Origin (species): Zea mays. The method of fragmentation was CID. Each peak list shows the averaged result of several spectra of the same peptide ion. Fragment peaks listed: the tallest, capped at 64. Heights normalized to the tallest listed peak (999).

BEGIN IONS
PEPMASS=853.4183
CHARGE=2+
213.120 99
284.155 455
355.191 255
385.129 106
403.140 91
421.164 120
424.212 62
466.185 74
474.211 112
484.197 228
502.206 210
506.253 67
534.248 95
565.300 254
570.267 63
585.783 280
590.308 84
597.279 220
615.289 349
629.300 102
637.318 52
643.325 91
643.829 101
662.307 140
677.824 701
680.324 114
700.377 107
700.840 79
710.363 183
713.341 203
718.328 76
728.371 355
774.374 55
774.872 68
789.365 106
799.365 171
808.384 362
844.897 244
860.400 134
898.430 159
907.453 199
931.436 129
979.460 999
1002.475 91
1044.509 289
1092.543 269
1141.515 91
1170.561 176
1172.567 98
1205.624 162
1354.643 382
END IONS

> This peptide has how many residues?
Residue count: 15.

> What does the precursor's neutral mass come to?
1704.822 Da, obtained as 2 × (m/z − 1.00728).

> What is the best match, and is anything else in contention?
TGFDLQHVQDGLYGR
Conf.: 99%

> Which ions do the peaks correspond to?
421.164: b4, 506.253: a5, 534.248: b5, 565.300: y5, 643.325: y11²⁺, 643.829: y11²⁺ M+1, 662.307: b6, 680.324: y6, 700.840: y12²⁺, 774.374: y13²⁺, 774.872: y13²⁺ M+1, 799.365: b7, 808.384: y7, 844.897: precursor-NH3²⁺, 898.430: b8, 907.453: y8, 1044.509: y9, 1141.515: b10, 1172.567: y10

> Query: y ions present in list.
y5, y6, y7, y8, y9, y10, y11, y12 and y13.

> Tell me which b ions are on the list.
b4, b5, b6, b7, b8 and b10.